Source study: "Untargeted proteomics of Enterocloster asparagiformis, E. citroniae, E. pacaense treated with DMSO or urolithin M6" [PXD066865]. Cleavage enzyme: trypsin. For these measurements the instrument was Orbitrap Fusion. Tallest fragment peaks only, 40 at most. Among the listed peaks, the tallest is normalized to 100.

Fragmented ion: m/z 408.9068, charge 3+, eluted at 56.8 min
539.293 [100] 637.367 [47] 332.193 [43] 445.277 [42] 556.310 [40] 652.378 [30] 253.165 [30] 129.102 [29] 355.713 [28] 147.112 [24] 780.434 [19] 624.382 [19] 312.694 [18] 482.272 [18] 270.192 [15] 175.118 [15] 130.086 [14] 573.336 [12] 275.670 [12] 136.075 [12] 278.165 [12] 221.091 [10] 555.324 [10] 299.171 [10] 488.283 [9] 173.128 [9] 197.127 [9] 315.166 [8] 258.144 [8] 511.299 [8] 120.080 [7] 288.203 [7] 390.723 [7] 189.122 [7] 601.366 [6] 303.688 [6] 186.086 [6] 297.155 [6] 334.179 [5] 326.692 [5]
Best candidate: LRPN[+0.9840]GLQIGQK
Reliability: 98%
PTMs: deamidation on N4
Explained intensity: 70%
Bond coverage: 8 of 10
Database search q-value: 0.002
Annotated peaks: 129.102 = y1-H2O | 130.086 = y1-NH3 | 147.112 = y1 | 175.118 = b3-H2O++ | 186.086 = int. GQ | 253.165 = b2-NH3 | 258.144 = y2-NH3 | 270.192 = b2 | 299.171 = int. GLQ | 315.166 = y3-NH3 | 326.692 = b6++ | 332.193 = y3 | 390.723 = b7++ | 445.277 = y4 | 482.272 = b4 | 511.299 = a5 | 539.293 = b5 | 556.310 = y10++ | 573.336 = y5 | 624.382 = a6 | 652.378 = b6 | 780.434 = b7